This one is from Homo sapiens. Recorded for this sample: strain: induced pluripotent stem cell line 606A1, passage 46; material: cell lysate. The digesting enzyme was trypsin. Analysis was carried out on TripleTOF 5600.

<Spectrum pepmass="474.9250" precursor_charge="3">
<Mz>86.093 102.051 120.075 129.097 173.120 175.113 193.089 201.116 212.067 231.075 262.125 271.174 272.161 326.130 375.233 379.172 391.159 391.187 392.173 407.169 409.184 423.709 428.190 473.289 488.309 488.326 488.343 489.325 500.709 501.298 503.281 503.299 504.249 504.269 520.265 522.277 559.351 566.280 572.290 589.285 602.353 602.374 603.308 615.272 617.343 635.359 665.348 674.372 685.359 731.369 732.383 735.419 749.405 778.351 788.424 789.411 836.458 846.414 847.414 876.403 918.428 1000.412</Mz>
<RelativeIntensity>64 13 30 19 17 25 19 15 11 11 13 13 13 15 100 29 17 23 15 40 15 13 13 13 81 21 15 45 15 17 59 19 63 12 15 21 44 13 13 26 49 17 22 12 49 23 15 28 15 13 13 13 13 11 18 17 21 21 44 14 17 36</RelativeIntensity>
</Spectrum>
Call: EAAHLLNDALSIR
Confidence: high, 99%
Modifications: none; Share of listed intensity explained: 31%; Backbone bonds with an ion: 7 of 12; Protein match: Kinesin light chain 4 (KLC4, Q9NSK0); Taxon: Homo sapiens; Neutral mass: 1421.753 Da; Order not shown by the fragments: E1-H4, S11-R13
Matched peaks: 271.174: y2-NH3+ | 272.161: internal ALS | 375.233: y3+ | 409.184: b4+ | 423.709: b8-H2O++ | 488.326: y4+ | 504.249: b5-H2O+ | 522.277: b5+ | 559.351: y5+ | 617.343: b6-H2O+ | 635.359: b6+ | 674.372: y6+ | 749.405: b7+ | 788.424: y7+ | 846.414: b8-H2O+ | 918.428: b9-NH3+